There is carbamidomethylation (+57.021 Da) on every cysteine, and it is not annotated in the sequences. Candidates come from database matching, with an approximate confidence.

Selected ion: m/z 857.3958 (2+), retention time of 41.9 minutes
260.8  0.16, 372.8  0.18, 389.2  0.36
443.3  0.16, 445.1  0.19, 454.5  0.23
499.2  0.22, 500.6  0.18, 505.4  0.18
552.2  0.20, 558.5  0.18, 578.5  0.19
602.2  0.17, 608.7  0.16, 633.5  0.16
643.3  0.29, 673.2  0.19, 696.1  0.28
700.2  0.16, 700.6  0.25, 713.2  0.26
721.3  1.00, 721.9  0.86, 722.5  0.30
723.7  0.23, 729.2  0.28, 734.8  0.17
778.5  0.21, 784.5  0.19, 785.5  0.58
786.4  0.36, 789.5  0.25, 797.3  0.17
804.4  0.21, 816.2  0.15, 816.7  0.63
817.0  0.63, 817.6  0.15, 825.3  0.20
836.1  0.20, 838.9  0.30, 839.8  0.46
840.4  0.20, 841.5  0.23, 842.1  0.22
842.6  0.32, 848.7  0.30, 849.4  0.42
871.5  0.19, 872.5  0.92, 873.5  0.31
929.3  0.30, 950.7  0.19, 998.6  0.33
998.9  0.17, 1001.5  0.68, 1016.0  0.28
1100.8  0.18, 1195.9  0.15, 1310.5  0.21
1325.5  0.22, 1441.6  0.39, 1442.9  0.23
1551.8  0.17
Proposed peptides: {"SGQPEDVESPEAVQGGK": 0.99}
Theoretical neutral mass: 1712.7853 Da
Share of listed intensity explained: 38%
Cleavages seen: 7 of 16
Organism: Prymnesium parvum
Neutral mass: 1712.777 Da
Peaks accounted for: 389.2 y4; 499.2 b5; 696.1 b7-NH3; 713.2 b7; 721.3 y14 2+; 785.5 y8; 786.4 y8 13C; 825.3 b8-NH3; 842.6 b8; 848.7 p-H2O 2+; 872.5 y9; 873.5 y9 13C; 929.3 b9; 1001.5 y10; 1100.8 y11; 1325.5 b13; 1441.6 y14; 1551.8 y15-H2O

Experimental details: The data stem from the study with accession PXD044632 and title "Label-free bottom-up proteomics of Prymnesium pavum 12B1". Organism(s): Prymnesium parvum. The sample: strain: 12B1; material: lyophilized cell pellet; extract: tryptic peptides (urea/SDS lysate). The proteins underwent trypsin digestion. For these measurements the instrument was Orbitrap Fusion and fragmentation was done by CID. Fragment masses are of low resolution, good to about 0.5 m/z.